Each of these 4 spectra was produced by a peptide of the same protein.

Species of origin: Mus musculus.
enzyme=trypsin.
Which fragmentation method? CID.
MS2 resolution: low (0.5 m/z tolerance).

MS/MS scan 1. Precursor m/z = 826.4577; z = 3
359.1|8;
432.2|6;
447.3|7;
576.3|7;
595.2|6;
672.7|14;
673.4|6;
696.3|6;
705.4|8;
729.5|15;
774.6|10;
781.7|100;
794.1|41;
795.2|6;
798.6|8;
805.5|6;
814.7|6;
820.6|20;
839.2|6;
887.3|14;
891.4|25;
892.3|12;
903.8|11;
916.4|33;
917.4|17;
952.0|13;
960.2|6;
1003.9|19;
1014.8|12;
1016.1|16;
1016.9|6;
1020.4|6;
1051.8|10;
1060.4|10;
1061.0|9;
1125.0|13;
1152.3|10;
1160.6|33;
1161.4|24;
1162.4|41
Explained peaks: 447.3 -> y2; 576.3 -> y3; 705.4 -> y4; 891.4 -> y6; 1020.4 -> y7; 781.7 -> y10²⁺; 839.2 -> y11²⁺; 903.8 -> y12²⁺; 960.2 -> y13²⁺; 1003.9 -> y14²⁺; 1060.4 -> y15²⁺; 359.1 -> b1; 916.4 -> b6; 672.7 -> b8²⁺; 729.5 -> b9²⁺; 794.1 -> b10²⁺; 887.3 -> b12²⁺; 1016.1 -> b14²⁺; 1051.8 -> b15²⁺; 820.6 -> p-H2O³⁺; 892.3 -> y6 iso1; 917.4 -> b6 iso1
Interpretation: [+229.1629]-EISIEDAK[+229.1629]LEGEEEAK[+229.1629]
Match confidence: very strong

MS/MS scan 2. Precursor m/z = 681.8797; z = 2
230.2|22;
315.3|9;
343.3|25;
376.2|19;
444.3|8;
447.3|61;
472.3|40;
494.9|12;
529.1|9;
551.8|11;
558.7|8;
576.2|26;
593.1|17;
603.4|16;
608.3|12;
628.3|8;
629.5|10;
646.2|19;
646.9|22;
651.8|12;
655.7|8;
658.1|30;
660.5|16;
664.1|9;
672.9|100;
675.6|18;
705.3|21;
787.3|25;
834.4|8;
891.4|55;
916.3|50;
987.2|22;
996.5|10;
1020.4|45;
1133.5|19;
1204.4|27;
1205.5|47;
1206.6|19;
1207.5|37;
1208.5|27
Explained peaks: 376.2 -> y1; 447.3 -> y2; 576.2 -> y3; 705.3 -> y4; 834.4 -> y5; 891.4 -> y6; 1020.4 -> y7; 343.3 -> b1; 472.3 -> b2; 529.1 -> b3; 787.3 -> b5; 916.3 -> b6; 315.3 -> a1; 444.3 -> a2; 672.9 -> p-H2O²⁺
Interpretation: [+229.1629]-LEGEEEAK[+229.1629]
Match confidence: very strong

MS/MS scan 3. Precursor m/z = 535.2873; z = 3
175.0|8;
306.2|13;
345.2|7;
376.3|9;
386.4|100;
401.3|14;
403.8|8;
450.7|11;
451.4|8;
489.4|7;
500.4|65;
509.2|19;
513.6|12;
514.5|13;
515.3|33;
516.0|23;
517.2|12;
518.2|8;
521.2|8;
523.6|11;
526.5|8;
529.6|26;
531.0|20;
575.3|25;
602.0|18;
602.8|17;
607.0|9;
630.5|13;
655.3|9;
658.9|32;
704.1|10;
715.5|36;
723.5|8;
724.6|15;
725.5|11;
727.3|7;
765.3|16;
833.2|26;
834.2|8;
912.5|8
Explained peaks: 175.0 -> y1; 401.3 -> y3; 516.0 -> y4; 386.4 -> y6²⁺; 450.7 -> y7²⁺; 515.3 -> y8²⁺; 630.5 -> y10²⁺; 345.2 -> b1; 575.3 -> b3; 704.1 -> b4; 833.2 -> b5; 602.0 -> b8²⁺; 658.9 -> b9²⁺; 715.5 -> b10²⁺; 834.2 -> b5 iso1
Interpretation: [+229.1629]-DTEEEVRDIIR
Match confidence: very strong

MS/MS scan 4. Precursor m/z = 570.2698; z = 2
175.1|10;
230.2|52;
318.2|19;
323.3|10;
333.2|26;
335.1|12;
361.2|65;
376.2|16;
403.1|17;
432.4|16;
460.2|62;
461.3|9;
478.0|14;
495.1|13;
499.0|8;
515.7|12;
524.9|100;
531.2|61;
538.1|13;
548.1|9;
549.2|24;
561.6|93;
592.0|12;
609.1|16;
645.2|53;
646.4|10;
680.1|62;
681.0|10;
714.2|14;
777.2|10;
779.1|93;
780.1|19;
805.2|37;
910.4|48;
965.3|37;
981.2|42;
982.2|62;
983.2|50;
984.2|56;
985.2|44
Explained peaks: 175.1 -> y1; 335.1 -> y2; 495.1 -> y3; 609.1 -> y4; 680.1 -> y5; 779.1 -> y6; 361.2 -> b1; 460.2 -> b2; 531.2 -> b3; 645.2 -> b4; 805.2 -> b5; 965.3 -> b6; 478.0 -> y3-NH3; 333.2 -> a1; 561.6 -> p-H2O²⁺; 461.3 -> b2 iso1; 646.4 -> b4 iso1; 681.0 -> y5 iso1; 780.1 -> y6 iso1
Interpretation: [+229.1629]-MVANC[+57.0215]C[+57.0215]R
Match confidence: very strong

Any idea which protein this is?
Ryanodine receptor 2 (Ryr2, E9Q401).